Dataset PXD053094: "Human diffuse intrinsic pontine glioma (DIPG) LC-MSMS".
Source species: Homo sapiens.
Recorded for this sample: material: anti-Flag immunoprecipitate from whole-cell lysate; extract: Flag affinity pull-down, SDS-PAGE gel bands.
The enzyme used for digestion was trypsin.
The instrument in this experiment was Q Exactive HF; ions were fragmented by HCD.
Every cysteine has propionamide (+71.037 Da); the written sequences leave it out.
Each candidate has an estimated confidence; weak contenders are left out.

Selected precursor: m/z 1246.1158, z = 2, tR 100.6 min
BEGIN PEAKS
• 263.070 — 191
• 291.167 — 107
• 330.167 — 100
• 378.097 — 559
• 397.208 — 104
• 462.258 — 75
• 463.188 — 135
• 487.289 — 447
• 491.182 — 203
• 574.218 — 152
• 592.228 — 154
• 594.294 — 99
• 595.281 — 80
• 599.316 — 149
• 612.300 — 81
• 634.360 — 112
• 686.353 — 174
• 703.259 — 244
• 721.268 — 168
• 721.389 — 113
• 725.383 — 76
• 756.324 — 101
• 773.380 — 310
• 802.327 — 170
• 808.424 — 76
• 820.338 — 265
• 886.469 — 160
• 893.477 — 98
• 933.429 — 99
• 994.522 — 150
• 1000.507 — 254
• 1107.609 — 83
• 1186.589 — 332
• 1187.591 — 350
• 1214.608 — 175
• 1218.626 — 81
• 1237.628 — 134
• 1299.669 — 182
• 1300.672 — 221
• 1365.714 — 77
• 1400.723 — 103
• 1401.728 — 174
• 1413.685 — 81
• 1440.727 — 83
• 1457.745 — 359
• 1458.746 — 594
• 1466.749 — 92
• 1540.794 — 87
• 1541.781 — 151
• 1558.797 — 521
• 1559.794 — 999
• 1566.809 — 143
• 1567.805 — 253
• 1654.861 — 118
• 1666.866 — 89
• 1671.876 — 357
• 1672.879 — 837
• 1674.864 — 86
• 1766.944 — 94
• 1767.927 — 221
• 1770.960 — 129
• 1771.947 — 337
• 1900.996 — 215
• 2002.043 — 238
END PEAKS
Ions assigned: y4 (462.258); y5 (599.316); y6 (686.353); y7 (773.380); y8 (886.469); y9 (1000.507); y10 (1186.589); y11 (1299.669); y12 (1400.723); y13 (1457.745); y14 (1558.797); y15 (1671.876); y16 (1770.960); b2 (263.070); b3 (378.097); b4 (491.182); b5 (592.228); b6 (721.268); b7 (820.338); b8 (933.429); y13-17 (1440.727); y14-18 (1540.794); y14-17 (1541.781); y15-17 (1654.861); b5-18 (574.218); b6-18 (703.259); b7-18 (802.327); a4 (463.188); internal-DLT (330.167); y10 13C (1187.591); y11 13C (1300.672); y12 13C (1401.728); y13 13C (1458.746)
Proposed sequence: DM[+15.9949]DLTEVITGTLWNLSSHDSIK - 0.99
Elemental formula: C107H171N27O39S
Precursor mass error: +8.9 ppm
Matched intensity: 55%
Bond coverage: 17 of 21
From protein: Catenin delta-1 (CTNND1, O60716)
Residues: 465-486
Order not fixed by the main ion series: D1-M2, D19-K22